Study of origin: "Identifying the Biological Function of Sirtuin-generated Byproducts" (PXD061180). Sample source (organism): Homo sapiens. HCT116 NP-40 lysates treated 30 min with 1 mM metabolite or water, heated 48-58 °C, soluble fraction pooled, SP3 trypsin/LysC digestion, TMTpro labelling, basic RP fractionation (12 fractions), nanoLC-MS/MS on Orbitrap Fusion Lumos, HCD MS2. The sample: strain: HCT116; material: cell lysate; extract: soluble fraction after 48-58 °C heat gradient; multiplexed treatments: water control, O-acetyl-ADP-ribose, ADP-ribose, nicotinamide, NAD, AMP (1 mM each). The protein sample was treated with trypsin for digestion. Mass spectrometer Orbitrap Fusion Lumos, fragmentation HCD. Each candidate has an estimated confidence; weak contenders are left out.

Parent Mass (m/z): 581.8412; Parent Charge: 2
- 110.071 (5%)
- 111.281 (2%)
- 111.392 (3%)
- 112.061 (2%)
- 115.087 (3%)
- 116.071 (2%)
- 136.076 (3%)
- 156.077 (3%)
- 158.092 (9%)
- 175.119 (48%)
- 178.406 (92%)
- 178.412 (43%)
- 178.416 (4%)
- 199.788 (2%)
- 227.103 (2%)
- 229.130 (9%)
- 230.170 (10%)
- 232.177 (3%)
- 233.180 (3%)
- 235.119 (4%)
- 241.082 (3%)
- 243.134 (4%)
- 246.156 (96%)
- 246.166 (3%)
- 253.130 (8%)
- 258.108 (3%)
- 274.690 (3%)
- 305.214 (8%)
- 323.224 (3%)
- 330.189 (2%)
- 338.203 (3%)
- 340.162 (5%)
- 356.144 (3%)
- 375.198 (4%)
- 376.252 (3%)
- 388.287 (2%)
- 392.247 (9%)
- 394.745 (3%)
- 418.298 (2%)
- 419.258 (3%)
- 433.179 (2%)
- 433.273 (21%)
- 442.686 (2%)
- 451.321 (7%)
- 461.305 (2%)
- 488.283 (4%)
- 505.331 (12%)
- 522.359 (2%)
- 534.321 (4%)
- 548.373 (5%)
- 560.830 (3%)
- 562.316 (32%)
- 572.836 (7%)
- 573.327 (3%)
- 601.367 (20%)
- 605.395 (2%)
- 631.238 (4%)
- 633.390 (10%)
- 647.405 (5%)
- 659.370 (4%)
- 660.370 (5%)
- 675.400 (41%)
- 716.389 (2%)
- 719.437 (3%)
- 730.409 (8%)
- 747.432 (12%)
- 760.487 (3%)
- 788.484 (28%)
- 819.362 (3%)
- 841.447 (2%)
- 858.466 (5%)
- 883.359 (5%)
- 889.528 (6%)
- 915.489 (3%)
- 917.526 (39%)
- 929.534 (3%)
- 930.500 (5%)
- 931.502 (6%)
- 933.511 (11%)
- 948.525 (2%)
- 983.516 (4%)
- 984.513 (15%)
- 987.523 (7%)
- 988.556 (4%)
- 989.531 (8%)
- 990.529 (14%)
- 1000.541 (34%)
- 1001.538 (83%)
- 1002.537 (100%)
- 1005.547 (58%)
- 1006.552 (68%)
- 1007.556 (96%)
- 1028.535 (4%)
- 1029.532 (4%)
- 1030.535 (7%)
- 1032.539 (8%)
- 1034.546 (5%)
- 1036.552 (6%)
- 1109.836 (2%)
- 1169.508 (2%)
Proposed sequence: (+304.21)-QELLEAR (prob. 99%)
Theoretical neutral mass: 1161.6678 Da
Precursor mass error: +0.0 ppm
Order taken from the database: none
Peak assignments: y1-NH3 158.09; y1 175.12; y2-NH3 229.13; y2 246.16; intact tag 305.21; y3 375.20; b1 433.27; y4 488.28; a2 534.32; b2 562.32; precursor-H2O^2 572.84; precursor-NH3^2 573.33; y5 601.37; a3 647.41; b3 675.40; y6 730.41; a4 760.49; b4 788.48; a5 889.53; b5 917.53; b6 988.56